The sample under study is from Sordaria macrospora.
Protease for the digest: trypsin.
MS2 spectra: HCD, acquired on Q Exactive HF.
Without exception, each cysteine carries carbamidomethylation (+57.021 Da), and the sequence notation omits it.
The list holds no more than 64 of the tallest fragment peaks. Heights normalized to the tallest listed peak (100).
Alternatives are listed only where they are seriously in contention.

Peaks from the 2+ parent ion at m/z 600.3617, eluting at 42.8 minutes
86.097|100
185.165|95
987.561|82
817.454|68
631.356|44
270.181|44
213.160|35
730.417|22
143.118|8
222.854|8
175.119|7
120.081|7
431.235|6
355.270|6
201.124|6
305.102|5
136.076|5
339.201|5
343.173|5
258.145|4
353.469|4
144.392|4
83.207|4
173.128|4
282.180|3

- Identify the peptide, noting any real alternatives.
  {"IVGLSVSLANAR": "99%"}

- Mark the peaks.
  86.097 imm(L/I); 185.165 a2+; 987.561 y10+; 817.454 y8+; 631.356 y6+; 270.181 b3+; 213.160 b2+; 730.417 y7+; 175.119 y1+; 431.235 y4+; 201.124 int. LS; 343.173 y3-NH3+; 258.145 int. GLS; 173.128 int. LS-CO

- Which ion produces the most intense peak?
  m/z 86.097 = imm(L/I); the immonium ion of leucine or isoleucine.